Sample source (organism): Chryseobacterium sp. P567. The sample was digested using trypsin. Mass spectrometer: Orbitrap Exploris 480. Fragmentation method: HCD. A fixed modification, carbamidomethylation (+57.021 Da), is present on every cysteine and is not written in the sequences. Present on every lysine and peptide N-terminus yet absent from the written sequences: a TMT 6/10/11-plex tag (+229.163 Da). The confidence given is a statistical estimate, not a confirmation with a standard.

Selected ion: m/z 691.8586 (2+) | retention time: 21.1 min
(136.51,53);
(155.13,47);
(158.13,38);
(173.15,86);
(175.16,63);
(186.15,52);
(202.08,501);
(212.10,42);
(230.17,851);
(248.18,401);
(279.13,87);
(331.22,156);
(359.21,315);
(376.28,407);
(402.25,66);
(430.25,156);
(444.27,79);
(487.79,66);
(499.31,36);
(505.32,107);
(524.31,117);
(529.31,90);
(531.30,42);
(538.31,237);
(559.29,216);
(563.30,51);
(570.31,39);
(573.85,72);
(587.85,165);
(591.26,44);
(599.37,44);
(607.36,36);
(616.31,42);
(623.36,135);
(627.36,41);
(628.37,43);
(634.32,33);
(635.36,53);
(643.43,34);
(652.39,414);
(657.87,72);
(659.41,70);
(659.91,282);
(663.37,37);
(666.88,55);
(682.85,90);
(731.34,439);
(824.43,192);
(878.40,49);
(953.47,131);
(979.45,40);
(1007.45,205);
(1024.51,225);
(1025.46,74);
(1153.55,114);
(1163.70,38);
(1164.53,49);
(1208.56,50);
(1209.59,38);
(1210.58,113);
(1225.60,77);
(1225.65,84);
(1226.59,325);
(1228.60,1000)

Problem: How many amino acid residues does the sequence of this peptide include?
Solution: Length: 8 residues.

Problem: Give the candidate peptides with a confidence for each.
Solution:
#1 EAEGDFEK	0.90

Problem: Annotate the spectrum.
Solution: 376.28 = y1+ +K, 505.32 = y2+ +E, 652.39 = y3+ +F, 824.43 = y5+ +GD, 953.47 = y6+ +E, 1024.51 = y7+ +A, 359.21 = b1+ +E, 430.25 = b2+ +A, 559.29 = b3+ +E, 616.31 = b4+ +G, 731.34 = b5+ +D, 878.40 = b6+ +F, 1007.45 = b7+ +E, 635.36 = y3-NH3+, 331.22 = a1+, 402.25 = a2+, 531.30 = a3+, 230.17 = tag ion

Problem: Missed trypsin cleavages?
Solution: The peptide contains none.

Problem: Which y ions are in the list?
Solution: y1, y2, y3, y5, y6 and y7.

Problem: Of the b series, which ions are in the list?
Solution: b1, b2, b3, b4, b5, b6 and b7.

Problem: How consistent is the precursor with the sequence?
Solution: Taking 691.8638 as the calculated m/z, the error equals -7.6 ppm.